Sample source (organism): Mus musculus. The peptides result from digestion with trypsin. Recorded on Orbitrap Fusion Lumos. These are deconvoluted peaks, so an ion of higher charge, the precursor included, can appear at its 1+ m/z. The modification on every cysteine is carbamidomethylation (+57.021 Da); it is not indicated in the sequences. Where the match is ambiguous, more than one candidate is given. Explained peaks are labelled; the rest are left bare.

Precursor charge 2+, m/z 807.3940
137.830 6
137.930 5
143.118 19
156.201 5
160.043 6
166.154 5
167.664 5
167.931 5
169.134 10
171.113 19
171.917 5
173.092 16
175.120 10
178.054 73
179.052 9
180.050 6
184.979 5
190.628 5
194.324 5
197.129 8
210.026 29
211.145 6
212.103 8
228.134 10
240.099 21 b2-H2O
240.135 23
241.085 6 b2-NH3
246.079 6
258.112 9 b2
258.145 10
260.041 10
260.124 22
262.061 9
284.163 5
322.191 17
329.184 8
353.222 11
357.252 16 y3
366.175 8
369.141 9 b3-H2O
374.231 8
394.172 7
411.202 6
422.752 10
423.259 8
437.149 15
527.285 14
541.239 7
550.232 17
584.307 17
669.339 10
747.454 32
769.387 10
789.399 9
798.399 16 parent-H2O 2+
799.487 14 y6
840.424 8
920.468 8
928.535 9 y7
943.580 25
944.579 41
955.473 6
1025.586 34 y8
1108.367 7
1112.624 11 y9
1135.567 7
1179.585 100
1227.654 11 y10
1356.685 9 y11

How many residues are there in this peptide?
A total of 13 residues.

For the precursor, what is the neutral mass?
Taking the proton mass 1.00728 off the m/z and then multiplying by 2 gives 1612.773 Da.

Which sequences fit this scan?
EQEDSPEWQKPLK (confidence 99%)